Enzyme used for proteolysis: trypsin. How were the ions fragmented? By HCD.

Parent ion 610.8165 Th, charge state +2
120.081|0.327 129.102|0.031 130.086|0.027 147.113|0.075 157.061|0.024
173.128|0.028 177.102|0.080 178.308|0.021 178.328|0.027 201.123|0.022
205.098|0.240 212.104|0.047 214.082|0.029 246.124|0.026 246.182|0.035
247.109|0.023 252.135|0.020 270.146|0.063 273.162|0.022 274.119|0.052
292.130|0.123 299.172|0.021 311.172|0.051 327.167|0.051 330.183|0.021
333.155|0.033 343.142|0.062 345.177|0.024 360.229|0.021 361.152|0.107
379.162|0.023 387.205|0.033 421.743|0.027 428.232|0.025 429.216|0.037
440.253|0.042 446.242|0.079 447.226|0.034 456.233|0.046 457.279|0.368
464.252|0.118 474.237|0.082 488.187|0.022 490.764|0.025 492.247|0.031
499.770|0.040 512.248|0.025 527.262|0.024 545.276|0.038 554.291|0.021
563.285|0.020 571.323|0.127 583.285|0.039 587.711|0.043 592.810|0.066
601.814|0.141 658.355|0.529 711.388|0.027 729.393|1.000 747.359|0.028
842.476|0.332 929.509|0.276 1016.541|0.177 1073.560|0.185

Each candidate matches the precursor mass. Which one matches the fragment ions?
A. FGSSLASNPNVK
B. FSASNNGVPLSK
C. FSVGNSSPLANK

A; FGSSLASNPNVK. Count the b and y ions that match: 17 for A, 2 for B and 2 for C.

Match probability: 99%
Peak annotations: 147.113 y1, 246.182 y2, 360.229 y3, 457.279 y4, 571.323 y5, 658.355 y6, 729.393 y7, 842.476 y8, 421.743 y8^2, 929.509 y9, 1016.541 y10, 1073.560 y11, 205.098 b2, 292.130 b3, 379.162 b4, 492.247 b5, 563.285 b6, 129.102 y1-H2O, 130.086 y1-NH3, 440.253 y4-NH3, 554.291 y5-NH3, 711.388 y7-H2O, 499.770 y10-H2O^2, 274.119 b3-H2O, 361.152 b4-H2O, 474.237 b5-H2O, 545.276 b6-H2O, 177.102 a2, 464.252 a5, 601.814 p-H2O^2, 173.128 int. SL-CO, 201.123 int. SL, 212.104 int. NP, 311.172 int. PNV, 345.177 int. GSSL, 120.081 immonium F